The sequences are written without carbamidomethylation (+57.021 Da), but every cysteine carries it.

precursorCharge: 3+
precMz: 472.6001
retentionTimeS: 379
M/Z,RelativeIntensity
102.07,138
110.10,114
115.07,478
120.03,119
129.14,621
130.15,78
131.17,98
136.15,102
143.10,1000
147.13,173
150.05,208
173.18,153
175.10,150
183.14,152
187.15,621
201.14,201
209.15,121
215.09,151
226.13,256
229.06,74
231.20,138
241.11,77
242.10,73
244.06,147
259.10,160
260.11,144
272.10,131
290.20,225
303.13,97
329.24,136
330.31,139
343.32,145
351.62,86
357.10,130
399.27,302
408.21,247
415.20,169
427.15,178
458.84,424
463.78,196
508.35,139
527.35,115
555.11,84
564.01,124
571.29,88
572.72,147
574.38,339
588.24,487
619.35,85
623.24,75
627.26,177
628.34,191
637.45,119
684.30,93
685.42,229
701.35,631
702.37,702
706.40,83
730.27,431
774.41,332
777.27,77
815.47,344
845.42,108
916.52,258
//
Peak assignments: 175.10 is y1 | 303.13 is y2 | 574.38 is y5 | 702.37 is y6 | 351.62 is y6²⁺ | 815.47 is y7 | 408.21 is y7²⁺ | 916.52 is y8 | 458.84 is y8²⁺ | 508.35 is y9²⁺ | 572.72 is y10²⁺ | 637.45 is y11²⁺ | 143.10 is b2 | 272.10 is b3 | 115.07 is a2 | 244.06 is a3 | 399.27 is y3-NH3 or y7-H2O²⁺
Suggested sequence: AAEEVTLQTGIKR [0.99]
Intensity explained: 37%
Backbone bonds with an ion: 9 of 12
Observed mass: 1414.778 Da

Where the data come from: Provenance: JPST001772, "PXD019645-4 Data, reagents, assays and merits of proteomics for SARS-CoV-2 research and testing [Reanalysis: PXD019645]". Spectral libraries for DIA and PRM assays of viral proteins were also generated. enzyme=trypsin. Acquisition was done on Orbitrap Fusion Lumos. Fragment tolerance: 0.5 m/z.